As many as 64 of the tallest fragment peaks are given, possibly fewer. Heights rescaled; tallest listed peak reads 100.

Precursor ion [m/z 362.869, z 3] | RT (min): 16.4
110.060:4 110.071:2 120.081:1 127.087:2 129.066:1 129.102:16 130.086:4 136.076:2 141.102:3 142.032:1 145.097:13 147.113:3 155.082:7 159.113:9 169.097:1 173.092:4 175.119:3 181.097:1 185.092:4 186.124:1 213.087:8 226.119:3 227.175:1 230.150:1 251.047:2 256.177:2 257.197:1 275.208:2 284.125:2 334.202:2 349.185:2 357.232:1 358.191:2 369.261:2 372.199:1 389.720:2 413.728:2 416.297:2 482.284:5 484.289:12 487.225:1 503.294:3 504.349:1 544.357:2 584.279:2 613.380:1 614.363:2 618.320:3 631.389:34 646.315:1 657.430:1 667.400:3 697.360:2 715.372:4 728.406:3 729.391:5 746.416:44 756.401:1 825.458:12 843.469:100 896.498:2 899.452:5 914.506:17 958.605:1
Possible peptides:
#1 ATAPDSQRLK, 0.99
PTMs: none | Elemental formula: C45H79N15O16 | Share of listed intensity explained: 77% | Backbone bonds with an ion: 7 of 9 | Protein match: Structural maintenance of chromosomes protein 3 (SMC3, Q9UQE7) | Location: 148-157 | Protein's organism: Homo sapiens | Neutral mass: 1085.585 Da | Order not shown by the fragments: A1-T2, R8-L9
Peak identities: y1-H2O (129.102), y1-NH3 (130.086), int AP-CO (141.102), a2 (145.097), y1 (147.113), b2-H2O (155.082), int AP (169.097), b2 (173.092), int PD-CO (185.092), int PD (213.087), b3-H2O (226.119), int APD (284.125), int SQR (372.199), y7-NH3++ (413.728), y3 (416.297), int DSQR (487.225), y4 (544.357), int PDSQR (584.279), y5-H2O (613.380), y5-NH3 (614.363), y5 (631.389), int PDSQRL (697.360), y6-H2O (728.406), y6-NH3 (729.391), y6 (746.416), y7-H2O (825.458), y7 (843.469), y8-H2O (896.498), y8 (914.506)

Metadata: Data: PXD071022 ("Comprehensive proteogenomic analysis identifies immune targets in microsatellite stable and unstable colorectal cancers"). The biological source of the sample is Homo sapiens. Recorded for this sample: material: primary tumor tissue (colon); clinical group: colorectal adenocarcinoma; extract: HLA class I peptides (W6/32 immunoprecipitation). Digestion enzyme: none used. MS used: Orbitrap Ascend.